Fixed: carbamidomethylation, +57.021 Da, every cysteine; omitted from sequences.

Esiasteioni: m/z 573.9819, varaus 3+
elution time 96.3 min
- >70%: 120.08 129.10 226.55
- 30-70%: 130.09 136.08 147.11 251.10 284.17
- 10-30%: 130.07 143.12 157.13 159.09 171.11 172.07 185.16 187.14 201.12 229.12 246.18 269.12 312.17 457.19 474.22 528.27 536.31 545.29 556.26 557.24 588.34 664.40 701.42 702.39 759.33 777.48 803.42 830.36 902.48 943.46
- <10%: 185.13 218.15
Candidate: DYEHTIALLKEFLK 90%
Elemental formula: C81H126N18O23
Precursor error: -0.3 ppm
Backbone bonds with an ion: 6 of 13
Organism: Fervidobacterium pennivorans
Fragment ions:
120.08 → immonium F
129.10 → y1-H2O
130.09 → y1-NH3
136.08 → immonium Y
147.11 → y1
251.10 → a2
536.31 → y4
664.40 → y5
759.33 → b6
777.48 → y6
830.36 → b7

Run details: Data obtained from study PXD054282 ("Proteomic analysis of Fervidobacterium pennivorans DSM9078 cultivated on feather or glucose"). Organism(s): Fervidobacterium pennivorans DSM 9078. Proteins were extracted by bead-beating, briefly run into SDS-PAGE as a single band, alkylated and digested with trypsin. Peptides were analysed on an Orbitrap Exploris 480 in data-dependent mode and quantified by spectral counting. Sample details: strain: DSM 9078; genome: CP003260. The proteins had been digested by trypsin. Acquisition instrument: Orbitrap Exploris 480.